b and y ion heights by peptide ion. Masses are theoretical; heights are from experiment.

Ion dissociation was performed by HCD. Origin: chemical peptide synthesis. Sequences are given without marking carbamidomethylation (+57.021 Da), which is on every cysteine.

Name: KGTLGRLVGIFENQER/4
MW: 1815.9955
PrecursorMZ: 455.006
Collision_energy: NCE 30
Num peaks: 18
175.119 10 y1
186.124 1 b2
273.635 2 y4++
304.162 15 y2
363.735 2 b7++
411.691 3 y6++
413.269 4 b8++
432.220 17 y3
441.780 49 b9++
498.322 100 b10++
546.263 35 y4
571.856 26 b11++
636.377 9 b12++
675.306 13 y5
693.399 2 b13++
822.374 2 y6
882.552 6 b9
995.636 3 b10

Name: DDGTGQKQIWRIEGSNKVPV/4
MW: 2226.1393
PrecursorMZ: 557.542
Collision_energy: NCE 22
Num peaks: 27
215.139 42 y2
231.061 32 b2
288.083 5 b3
314.207 2 y3
389.130 5 b4
415.686 6 b8++
428.907 1 y11+++
466.602 2 y12+++
472.228 4 b9++
509.288 1 y13+++
549.817 3 y10++
551.986 4 y14+++
556.345 2 y5
574.210 1 b6
594.672 2 y15+++
613.679 32 y16+++
642.857 33 y11++
647.362 12 y17+++
666.369 100 y18+++
671.676 20 b18+++
699.399 15 y12++
700.399 5 y7
704.027 3 b19+++
704.711 10 y19+++
763.428 3 y13++
830.364 5 b8
957.477 2 b17++

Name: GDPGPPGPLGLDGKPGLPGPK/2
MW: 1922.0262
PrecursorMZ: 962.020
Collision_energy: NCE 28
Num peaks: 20
327.130 2 b4
398.240 10 y4
424.183 3 b5
578.257 2 b7
665.398 7 y7
673.396 1 y14++
701.906 1 y15++
750.433 3 y16++
788.394 1 b9
798.959 56 y17++
827.470 6 y18++
850.515 6 y9
875.996 100 y19++
933.510 1 y20++
965.541 2 y10
1135.647 4 y12
1345.784 5 y14
1402.805 3 y15
1499.858 7 y16
1525.801 2 b17

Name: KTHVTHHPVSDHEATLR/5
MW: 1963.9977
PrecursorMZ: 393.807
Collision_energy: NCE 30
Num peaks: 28
175.119 41 y1
184.108 4 b3++
284.166 4 b5++
288.203 20 y2
343.177 4 y9+++
352.696 11 b6++
363.698 35 y6++
367.209 11 b3
375.528 80 y10+++
389.251 54 y3
413.879 2 b11+++
421.212 28 y7++
459.565 4 b12+++
460.288 100 y4
464.728 70 y8++
466.901 13 y12+++
500.583 15 y13+++
514.262 43 y9++
533.606 7 y14+++
562.788 61 y10++
589.330 52 y5
620.315 11 b11++
631.318 11 y11++
704.384 7 b6
726.389 11 y6
841.443 7 b7
928.448 15 y8
1027.517 2 y9

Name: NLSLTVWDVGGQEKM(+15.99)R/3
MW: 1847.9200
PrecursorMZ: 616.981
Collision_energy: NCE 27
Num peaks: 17
175.119 3 y1
228.134 24 b2
315.166 4 b3
460.735 5 y8++
518.248 3 y9++
579.292 5 y4
611.288 21 y10++
660.822 12 y11++
711.346 30 y12++
764.372 2 y6
767.888 21 y13++
811.404 100 y14++
821.393 9 y7
867.946 3 y15++
920.462 4 y8
1035.489 5 y9
1221.568 5 y10

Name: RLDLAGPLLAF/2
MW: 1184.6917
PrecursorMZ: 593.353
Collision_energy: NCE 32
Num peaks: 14
166.086 32 y1
237.123 26 y2
313.685 2 b6++
350.207 2 y3
362.211 31 b7++
385.219 4 b3
418.753 11 b8++
475.295 5 b9++
498.303 2 b4
569.341 7 b5
626.362 54 b6
836.499 100 b8
949.583 35 b9
1020.620 10 b10

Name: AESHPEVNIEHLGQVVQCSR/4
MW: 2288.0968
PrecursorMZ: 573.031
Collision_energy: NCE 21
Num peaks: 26
201.087 4 b2
262.151 3 y2
275.624 7 y4++
325.158 10 y5++
374.692 1 y6++
422.182 17 y3
425.178 2 b4
432.696 1 b8++
514.583 10 b14+++
547.606 5 b15+++
550.240 93 y4
580.629 7 b16+++
622.316 3 y16+++
623.315 2 b17+++
649.309 14 y5
656.825 1 y11++
678.831 1 b12++
697.013 7 y18+++
707.341 2 b13++
713.367 2 y12++
740.027 2 y19+++
770.388 2 y13++
771.371 64 b14++
820.905 100 b15++
870.439 11 b16++
934.469 1 b17++